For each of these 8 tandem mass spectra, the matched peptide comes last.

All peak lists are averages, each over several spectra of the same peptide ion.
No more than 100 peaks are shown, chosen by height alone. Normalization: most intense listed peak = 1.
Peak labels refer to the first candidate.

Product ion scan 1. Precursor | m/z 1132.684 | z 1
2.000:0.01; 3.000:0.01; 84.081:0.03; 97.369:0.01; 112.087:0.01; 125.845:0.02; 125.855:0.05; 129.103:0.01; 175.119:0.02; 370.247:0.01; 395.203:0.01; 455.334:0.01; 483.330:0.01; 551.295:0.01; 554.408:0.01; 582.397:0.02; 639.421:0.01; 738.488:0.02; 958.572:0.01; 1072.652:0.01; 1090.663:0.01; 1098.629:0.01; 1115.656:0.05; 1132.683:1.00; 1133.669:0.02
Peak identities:
175.12	y1 +R
395.20	y3 +GY
551.30	y5 +GV
370.25	b3 +KLQ
483.33	b4 +L
582.40	b5 +V
639.42	b6 +G
738.49	b7 +V
958.57	b9 +GY
455.33	a4
554.41	a5
1115.66	prec-NH3
1132.68	prec
84.08	immonium K-NH3
112.09	immonium R-NH3
1133.67	prec isotope
Suggested sequence: KLQLVGVGYR (99%)

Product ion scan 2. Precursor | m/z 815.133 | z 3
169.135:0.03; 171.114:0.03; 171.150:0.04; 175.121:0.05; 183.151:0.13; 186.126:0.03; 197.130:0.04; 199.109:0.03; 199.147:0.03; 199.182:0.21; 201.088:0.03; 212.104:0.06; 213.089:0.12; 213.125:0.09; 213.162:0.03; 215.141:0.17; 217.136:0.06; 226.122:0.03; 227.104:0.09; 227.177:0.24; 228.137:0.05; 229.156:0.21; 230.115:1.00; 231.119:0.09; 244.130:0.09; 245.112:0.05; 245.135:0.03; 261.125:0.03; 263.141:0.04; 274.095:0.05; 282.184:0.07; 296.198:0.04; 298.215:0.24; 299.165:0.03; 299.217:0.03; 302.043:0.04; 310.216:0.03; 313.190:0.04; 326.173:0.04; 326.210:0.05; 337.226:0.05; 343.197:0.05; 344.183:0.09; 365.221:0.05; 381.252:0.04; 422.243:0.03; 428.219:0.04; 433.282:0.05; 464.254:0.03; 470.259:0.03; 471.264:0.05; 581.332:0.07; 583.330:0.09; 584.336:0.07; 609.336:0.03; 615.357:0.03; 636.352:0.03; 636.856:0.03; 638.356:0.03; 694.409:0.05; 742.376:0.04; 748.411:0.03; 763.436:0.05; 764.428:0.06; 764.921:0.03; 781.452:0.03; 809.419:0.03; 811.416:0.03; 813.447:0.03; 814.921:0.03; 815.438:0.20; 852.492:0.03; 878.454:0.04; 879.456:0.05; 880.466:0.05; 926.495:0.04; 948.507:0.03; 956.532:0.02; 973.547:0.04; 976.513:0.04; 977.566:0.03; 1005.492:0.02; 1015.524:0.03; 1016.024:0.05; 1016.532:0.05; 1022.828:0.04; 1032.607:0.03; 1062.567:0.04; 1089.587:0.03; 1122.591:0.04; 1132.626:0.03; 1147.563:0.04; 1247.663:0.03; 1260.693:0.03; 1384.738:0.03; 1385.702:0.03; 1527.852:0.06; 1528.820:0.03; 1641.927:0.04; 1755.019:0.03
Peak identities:
230.12	y2 +PN
343.20	y3 +L
813.45	y7
976.51	y8 +Y
1089.59	y9 +I
227.18	b2 +LI
298.22	b3 +A
212.10	y2-H2O
213.09	y2-NH3
326.17	y3-NH3
636.35	y11-H2O(2+)
636.86	y11-NH3(2+)
1384.74	y12-H2O
1755.02	y16-H2O
878.45	y16-NH3(2+)
199.18	a2
282.18	internal-PIA
381.25	internal-PIAV
471.26	internal-NKDL
581.33	internal-PIAVEA
231.12	y2 isotope
299.22	b3 isotope
Suggested sequence: LIAYPIAVEALSLIYNKDLLPN (90%)

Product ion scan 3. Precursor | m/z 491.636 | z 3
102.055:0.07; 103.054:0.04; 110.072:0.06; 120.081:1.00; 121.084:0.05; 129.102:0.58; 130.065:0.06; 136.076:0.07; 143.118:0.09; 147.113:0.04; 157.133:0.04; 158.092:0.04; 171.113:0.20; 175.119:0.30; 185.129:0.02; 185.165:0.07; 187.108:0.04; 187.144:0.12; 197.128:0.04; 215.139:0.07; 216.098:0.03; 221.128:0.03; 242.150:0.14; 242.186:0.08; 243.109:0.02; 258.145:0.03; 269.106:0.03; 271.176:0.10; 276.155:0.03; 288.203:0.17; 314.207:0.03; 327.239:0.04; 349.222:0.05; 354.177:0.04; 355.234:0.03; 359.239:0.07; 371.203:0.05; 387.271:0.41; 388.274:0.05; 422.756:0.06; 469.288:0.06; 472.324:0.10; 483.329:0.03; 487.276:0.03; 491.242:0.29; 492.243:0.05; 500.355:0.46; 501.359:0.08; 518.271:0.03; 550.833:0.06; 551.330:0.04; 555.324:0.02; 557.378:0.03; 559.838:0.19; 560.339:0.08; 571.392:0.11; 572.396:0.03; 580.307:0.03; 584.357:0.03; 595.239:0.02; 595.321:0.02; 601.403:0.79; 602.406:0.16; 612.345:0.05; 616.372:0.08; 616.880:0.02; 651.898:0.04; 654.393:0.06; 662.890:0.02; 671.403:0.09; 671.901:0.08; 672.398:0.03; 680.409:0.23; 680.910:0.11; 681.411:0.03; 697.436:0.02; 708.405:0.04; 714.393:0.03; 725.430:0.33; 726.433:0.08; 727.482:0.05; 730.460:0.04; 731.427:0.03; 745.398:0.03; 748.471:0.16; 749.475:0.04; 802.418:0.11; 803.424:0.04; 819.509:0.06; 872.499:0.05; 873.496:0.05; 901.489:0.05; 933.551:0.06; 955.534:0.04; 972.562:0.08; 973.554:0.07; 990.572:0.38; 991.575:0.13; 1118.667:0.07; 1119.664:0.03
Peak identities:
175.12	y1 +R
288.20	y2 +L
387.27	y3 +V
500.36	y4 +L
601.40	y5 +T
748.47	y6 +F
819.51	y7 +A
933.55	y8 +N
990.57	y9 +G
1118.67	y10 +K
559.84	y10(2+)
651.90	y12(2+) +AL
680.41	y13(2+) +G
171.11	b2 +LG
242.15	b3 +A
355.23	b4 +L
483.33	b5 +K
654.39	b7 +GN
725.43	b8 +A
872.50	b9 +F
487.28	b10(2+) +T
158.09	y1-NH3
271.18	y2-NH3
730.46	y6-H2O
972.56	y9-H2O
550.83	y10-H2O(2+)
671.40	y13-H2O(2+)
708.41	b8-NH3
955.53	b10-H2O
143.12	a2
327.24	a4
697.44	a8
157.13	internal-AL-CO
185.13	internal-AL
187.14	internal-TL-CO
197.13	internal-TL-H2O
215.14	internal-TL
242.19	internal-LK
243.11	internal-GNA
314.21	internal-TLV
371.20	internal-KGNA
120.08	immonium F
121.08	immonium F isotope
388.27	y3 isotope
501.36	y4 isotope
551.33	y10-H2O(2+) isotope
560.34	y10(2+) isotope
602.41	y5 isotope
671.90	y13-H2O(2+) isotope
672.40	y13-H2O(2+) 2nd isotope
680.91	y13(2+) isotope
681.41	y13(2+) 2nd isotope
726.43	b8 isotope
749.48	y6 isotope
873.50	b9 isotope
973.55	y9-H2O isotope
991.58	y9 isotope
1119.66	y10 isotope
Suggested sequence: LGALKGNAFTLVLR (99%)

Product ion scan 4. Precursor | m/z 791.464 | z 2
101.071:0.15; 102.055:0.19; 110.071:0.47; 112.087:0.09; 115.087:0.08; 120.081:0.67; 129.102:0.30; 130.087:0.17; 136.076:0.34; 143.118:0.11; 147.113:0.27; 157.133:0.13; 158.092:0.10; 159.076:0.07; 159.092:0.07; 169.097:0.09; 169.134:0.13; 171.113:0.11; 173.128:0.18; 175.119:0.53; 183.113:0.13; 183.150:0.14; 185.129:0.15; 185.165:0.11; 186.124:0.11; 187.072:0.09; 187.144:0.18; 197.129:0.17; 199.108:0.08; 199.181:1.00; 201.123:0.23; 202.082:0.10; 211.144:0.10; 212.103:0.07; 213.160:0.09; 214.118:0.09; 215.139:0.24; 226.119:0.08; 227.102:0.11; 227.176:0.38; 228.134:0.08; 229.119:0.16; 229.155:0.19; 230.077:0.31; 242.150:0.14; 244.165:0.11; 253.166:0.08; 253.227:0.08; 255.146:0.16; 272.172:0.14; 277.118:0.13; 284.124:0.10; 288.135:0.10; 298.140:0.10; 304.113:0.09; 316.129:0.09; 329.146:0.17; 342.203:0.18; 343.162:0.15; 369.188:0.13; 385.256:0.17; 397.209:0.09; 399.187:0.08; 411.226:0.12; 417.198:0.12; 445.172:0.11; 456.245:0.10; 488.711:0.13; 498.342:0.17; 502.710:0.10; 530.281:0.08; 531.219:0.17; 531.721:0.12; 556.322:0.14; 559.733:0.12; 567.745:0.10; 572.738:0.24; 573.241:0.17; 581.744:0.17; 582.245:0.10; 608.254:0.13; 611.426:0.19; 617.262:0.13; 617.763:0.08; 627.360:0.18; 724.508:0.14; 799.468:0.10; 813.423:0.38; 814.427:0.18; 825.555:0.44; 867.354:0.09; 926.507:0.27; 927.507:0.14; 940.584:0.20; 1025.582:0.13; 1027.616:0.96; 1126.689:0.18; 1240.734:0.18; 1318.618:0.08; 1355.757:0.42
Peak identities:
229.16	y2 +PL
385.26	y3 +R
498.34	y4 +L
611.43	y5 +I
724.51	y6 +L
825.56	y7 +T
940.58	y8 +D
1027.62	y9 +S
1126.69	y10 +V
1240.73	y11 +N
1355.76	y12 +D
227.18	b2 +LI
342.20	b3 +D
456.25	b4 +N
211.14	y2-H2O
199.18	a2
304.11	internal-SDT
329.15	internal-DNV
343.16	internal-IDN
417.20	internal-SDTL
112.09	immonium R-NH3
Suggested sequence: LIDNVSDTLILRPL (99%)

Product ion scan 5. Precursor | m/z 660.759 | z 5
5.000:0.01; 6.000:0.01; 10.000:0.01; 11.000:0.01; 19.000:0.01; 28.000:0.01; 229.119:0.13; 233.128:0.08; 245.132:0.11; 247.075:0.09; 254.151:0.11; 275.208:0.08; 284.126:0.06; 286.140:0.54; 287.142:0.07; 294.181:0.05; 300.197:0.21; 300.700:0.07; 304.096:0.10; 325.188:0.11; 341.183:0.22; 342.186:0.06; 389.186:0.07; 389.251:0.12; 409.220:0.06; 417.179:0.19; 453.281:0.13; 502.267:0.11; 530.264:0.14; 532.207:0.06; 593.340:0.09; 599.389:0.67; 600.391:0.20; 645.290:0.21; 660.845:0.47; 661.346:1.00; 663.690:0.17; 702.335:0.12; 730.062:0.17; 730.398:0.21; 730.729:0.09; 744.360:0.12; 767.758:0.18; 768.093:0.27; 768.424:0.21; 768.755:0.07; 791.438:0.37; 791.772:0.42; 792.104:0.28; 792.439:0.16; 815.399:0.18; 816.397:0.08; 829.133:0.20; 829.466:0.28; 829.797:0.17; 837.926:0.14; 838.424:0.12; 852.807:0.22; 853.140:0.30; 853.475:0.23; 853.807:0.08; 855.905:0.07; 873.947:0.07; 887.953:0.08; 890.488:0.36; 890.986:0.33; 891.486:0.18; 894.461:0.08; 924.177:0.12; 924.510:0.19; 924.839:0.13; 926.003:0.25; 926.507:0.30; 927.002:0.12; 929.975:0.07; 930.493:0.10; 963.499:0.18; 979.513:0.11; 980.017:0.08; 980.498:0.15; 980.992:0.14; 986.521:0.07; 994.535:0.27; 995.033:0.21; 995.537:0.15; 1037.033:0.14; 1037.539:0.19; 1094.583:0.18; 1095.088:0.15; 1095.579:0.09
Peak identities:
275.21	y2 +KK
389.25	y3 +N
599.39	y5 +PI
300.20	y5(2+)
890.49	y15(2+)
926.00	y16(2+) +A
994.54	y17(2+) +H
1094.58	y19(2+) +SL
730.06	y19(3+)
767.76	y20(3+) +I
791.44	y21(3+) +A
829.13	y22(3+) +L
852.81	y23(3+) +A
924.18	y25(3+) +DV
286.14	b3 +LGD
417.18	b4 +M
530.26	b5 +I
645.29	b6 +D
744.36	b7 +V
815.40	b8 +A
389.19	a4
502.27	a5
229.12	internal-ID
245.13	internal-MI
247.08	internal-DM
304.10	internal-GDM
325.19	internal-PIN
409.22	internal-SLHA
453.28	internal-PINK
287.14	b3 isotope
300.70	y5(2+) isotope
600.39	y5 isotope
730.40	y19(3+) isotope
730.73	y19(3+) 2nd isotope
768.09	y20(3+) isotope
768.42	y20(3+) 2nd isotope
768.76	y20(3+) 3rd isotope
791.77	y21(3+) isotope
792.10	y21(3+) 2nd isotope
792.44	y21(3+) 3rd isotope
816.40	b8 isotope
829.47	y22(3+) isotope
829.80	y22(3+) 2nd isotope
853.14	y23(3+) isotope
853.48	y23(3+) 2nd isotope
853.81	y23(3+) 3rd isotope
890.99	y15(2+) isotope
891.49	y15(2+) 2nd isotope
924.51	y25(3+) isotope
924.84	y25(3+) 2nd isotope
926.51	y16(2+) isotope
927.00	y16(2+) 2nd isotope
995.03	y17(2+) isotope
995.54	y17(2+) 2nd isotope
1095.09	y19(2+) isotope
1095.58	y19(2+) 2nd isotope
Suggested sequence: LGDMIDVALAISLHAPNDEIRDEIVPINKK (99%)

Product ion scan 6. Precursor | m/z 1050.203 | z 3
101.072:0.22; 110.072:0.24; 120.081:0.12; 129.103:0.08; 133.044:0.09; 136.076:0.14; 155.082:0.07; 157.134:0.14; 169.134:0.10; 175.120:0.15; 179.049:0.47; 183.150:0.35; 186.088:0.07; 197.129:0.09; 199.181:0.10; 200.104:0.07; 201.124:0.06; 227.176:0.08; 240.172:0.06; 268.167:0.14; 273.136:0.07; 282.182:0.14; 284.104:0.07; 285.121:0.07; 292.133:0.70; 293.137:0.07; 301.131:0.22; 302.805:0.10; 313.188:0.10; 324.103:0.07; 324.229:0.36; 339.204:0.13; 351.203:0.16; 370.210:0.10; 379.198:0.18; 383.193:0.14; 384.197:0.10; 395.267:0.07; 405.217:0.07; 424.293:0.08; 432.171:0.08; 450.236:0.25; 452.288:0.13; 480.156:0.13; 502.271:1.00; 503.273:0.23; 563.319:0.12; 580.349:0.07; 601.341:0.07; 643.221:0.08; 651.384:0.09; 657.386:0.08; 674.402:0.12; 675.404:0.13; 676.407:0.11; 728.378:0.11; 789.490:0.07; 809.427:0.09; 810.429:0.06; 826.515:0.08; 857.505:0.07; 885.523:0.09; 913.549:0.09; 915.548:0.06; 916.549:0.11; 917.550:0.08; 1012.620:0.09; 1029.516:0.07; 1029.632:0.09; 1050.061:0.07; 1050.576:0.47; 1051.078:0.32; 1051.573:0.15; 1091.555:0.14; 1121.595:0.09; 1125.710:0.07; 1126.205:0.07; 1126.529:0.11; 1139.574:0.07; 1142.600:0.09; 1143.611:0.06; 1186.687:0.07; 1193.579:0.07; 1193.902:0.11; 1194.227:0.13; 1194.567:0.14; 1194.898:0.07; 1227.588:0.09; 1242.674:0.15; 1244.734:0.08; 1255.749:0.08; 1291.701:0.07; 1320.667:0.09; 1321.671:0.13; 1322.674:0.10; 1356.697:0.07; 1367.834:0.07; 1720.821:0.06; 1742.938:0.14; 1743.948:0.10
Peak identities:
179.05	y1 +C(+57.02)
292.13	y2 +L
405.22	y3 +L
502.27	y4 +P
601.34	y5 +V
1742.94	y16
313.19	b3 +LAQ
370.21	b4 +G
580.35	b6 +PI
651.38	b7 +A
450.24	b5-NH3
563.32	b6-NH3
157.13	a2
268.17	internal-GPI
282.18	internal-PIA
324.23	internal-PLL
339.20	internal-GPIA
395.27	internal-PIAL
480.16	internal-C(+57.02)GFD
101.07	immonium Q
110.07	immonium H
120.08	immonium F
133.04	immonium C(cam)
136.08	immonium Y
293.14	y2 isotope
503.27	y4 isotope
1743.95	y16 isotope
Suggested sequence: LAQGPIALYC(+57.02)GFDPTADSLHLGHLVPLLC(+57.02) (90%)

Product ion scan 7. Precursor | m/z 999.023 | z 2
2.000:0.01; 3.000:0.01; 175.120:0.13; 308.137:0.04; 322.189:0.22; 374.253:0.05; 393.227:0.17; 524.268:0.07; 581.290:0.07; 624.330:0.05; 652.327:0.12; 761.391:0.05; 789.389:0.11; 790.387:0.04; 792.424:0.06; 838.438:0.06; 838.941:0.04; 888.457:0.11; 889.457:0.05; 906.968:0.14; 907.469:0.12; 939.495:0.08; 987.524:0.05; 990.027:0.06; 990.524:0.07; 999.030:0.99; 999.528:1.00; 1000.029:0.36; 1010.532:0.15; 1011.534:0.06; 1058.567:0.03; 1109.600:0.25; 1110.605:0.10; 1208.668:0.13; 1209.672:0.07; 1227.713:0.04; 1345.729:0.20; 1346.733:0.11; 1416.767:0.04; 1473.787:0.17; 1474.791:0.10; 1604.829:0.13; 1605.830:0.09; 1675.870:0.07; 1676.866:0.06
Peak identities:
175.12	y1 +R
374.25	y3 +AK
792.42	y7
939.50	y8 +F
1010.53	y9 +A
1109.60	y10 +V
1208.67	y11 +V
1345.73	y12 +H
1416.77	y13 +A
1473.79	y14 +G
1604.83	y15 +M
1675.87	y16 +A
838.44	y16(2+)
906.97	y17(2+) +H
322.19	b3 +LAH
393.23	b4 +A
524.27	b5 +M
581.29	b6 +G
652.33	b7 +A
789.39	b8 +H
888.46	b9 +V
987.52	b10 +V
1058.57	b11 +A
624.33	a7
761.39	a8
990.03	prec-H2O(2+)
999.03	prec(2+)
790.39	b8 isotope
838.94	y16(2+) isotope
889.46	b9 isotope
907.47	y17(2+) isotope
990.52	prec-H2O(2+) isotope
999.53	prec(2+) isotope
1000.03	prec(2+) 2nd isotope
1011.53	y9 isotope
1110.61	y10 isotope
1209.67	y11 isotope
1346.73	y12 isotope
1474.79	y14 isotope
1605.83	y15 isotope
1676.87	y16 isotope
Suggested sequence: LAHAMGAHVVAFTTSEAKR (99%)

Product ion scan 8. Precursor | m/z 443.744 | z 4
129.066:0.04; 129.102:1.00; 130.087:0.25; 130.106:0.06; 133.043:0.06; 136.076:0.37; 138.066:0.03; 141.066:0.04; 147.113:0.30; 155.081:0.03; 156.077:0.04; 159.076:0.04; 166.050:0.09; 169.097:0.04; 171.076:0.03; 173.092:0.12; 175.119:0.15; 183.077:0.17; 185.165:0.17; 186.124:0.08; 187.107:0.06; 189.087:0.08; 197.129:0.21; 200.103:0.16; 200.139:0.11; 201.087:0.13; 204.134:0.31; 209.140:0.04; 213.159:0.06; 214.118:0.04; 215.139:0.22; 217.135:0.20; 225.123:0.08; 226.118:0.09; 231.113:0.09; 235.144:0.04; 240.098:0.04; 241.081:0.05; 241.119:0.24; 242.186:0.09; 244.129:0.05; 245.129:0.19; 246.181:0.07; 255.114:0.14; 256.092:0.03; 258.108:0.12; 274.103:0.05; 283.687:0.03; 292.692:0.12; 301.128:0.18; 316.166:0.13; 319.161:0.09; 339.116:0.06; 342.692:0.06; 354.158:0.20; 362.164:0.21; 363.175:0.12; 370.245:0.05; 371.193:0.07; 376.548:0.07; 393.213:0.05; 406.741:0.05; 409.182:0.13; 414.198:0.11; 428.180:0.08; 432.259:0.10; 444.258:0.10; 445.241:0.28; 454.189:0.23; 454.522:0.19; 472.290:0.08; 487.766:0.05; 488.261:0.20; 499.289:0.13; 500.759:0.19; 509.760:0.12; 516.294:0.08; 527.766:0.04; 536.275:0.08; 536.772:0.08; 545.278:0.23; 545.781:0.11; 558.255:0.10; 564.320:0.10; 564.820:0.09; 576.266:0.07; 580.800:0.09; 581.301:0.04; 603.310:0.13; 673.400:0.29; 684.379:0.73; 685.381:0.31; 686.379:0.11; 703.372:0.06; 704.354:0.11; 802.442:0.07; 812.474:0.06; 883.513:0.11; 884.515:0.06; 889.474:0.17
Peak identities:
147.11	y1 +K
204.13	y2 +G
319.16	y3 +N(+0.98)
576.27	y5 +QE
704.35	y6 +K
488.26	y9(2+) +GTL
545.28	y10(2+) +N
580.80	y11(2+) +A
242.19	b2 +LK
370.25	b3 +Q
499.29	b4 +E
129.10	y1-H2O
130.09	y1-NH3
186.12	y2-H2O
187.11	y2-NH3
558.26	y5-H2O
536.28	y10-H2O(2+)
130.11	y1-H2O isotope
536.77	y10-H2O(2+) isotope
545.78	y10(2+) isotope
581.30	y11(2+) isotope
Suggested sequence: LKQELANGTLKQEN(+0.98)GK (99%)

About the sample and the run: Source organism: Escherichia coli. Fragmentation was done with HCD.